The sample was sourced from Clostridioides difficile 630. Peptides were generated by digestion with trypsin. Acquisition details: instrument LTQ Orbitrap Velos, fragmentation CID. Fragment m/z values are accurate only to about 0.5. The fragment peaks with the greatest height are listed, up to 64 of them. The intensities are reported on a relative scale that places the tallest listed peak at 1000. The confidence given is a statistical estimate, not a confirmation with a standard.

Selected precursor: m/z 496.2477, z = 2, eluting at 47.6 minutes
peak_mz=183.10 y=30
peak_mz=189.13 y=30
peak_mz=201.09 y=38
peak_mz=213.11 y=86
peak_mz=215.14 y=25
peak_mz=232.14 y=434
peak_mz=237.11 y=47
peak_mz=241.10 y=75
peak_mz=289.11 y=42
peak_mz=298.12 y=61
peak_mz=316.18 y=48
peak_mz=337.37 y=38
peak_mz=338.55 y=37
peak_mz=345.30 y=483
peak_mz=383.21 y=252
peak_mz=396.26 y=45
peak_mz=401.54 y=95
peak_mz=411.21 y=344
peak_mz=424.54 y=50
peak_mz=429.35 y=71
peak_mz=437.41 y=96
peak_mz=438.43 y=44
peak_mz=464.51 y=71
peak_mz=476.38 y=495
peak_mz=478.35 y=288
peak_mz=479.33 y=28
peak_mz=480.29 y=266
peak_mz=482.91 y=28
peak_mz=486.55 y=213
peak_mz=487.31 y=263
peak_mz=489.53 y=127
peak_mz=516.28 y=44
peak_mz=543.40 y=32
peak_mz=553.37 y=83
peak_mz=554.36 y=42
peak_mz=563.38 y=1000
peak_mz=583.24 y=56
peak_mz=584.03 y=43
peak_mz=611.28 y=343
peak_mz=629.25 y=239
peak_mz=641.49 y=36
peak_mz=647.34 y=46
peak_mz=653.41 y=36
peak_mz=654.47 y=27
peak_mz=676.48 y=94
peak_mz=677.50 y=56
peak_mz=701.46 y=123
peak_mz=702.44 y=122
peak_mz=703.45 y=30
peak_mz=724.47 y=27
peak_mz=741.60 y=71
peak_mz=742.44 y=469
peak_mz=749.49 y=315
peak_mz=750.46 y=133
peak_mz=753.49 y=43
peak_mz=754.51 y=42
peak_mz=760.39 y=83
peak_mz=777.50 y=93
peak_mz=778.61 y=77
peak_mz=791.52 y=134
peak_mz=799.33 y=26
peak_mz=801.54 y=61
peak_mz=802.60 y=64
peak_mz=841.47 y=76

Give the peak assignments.
232.14  y2 +GR
345.30  y3 +L
476.38  y4 +M
563.38  y5 +S
676.48  y6 +L
791.52  y7 +D
396.26  y7 2+
201.09  b2 +EA
316.18  b3 +D
429.35  b4 +L
516.28  b5 +S
647.34  b6 +M
760.39  b7 +L
215.14  y2-NH3
183.10  b2-H2O
298.12  b3-H2O
411.21  b4-H2O
629.25  b6-H2O
742.44  b7-H2O
487.31  precursor-H2O 2+

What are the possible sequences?
- EADLSMLGR: 0.99

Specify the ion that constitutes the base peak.
m/z 563.38 is y5: the last 5 residues (SMLGR), charge 1+.

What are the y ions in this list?
y2, y3, y4, y5, y6 and y7.

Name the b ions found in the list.
b2, b3, b4, b5, b6 and b7.

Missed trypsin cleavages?
No site was missed.